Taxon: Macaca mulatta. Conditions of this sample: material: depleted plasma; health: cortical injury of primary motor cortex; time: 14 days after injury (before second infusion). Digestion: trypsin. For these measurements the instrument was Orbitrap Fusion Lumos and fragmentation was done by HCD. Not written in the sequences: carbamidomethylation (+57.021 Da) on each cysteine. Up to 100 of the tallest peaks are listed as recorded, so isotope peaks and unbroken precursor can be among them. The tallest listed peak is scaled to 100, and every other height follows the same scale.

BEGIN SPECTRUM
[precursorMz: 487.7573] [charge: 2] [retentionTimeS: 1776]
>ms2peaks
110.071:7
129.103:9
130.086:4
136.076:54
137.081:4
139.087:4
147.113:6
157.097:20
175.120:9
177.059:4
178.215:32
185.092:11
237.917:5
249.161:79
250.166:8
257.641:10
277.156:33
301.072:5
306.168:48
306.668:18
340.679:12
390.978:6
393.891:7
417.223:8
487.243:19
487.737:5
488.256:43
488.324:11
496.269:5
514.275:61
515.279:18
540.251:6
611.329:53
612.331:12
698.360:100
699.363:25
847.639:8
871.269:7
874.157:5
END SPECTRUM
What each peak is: 136.076 [immonium Y] | 137.081 [immonium Y+i] | 157.097 [internal-SP-CO] | 175.120 [y1] | 185.092 [internal-SP] | 249.161 [a2] | 250.166 [a2+i] | 257.641 [y5^2] | 277.156 [b2] | 306.168 [y6^2] | 306.668 [y6^2+i] | 340.679 [y7-H2O^2] | 417.223 [y4] | 514.275 [y5] | 515.279 [y5+i] | 611.329 [y6] | 612.331 [y6+i] | 698.360 [y7] | 699.363 [y7+i]
Match: YLSPPAGNR - 99%
Monoisotopic mass: 973.4981 Da; Mass error: +2.0 ppm; Backbone bonds with an ion: 5 of 8; Source protein: Cadherin-5 (CDH5, F6RFA8); Protein positions: 349-357; Measured neutral mass: 973.500 Da; Residues whose order the peaks leave open: Y1-L2, A6-N8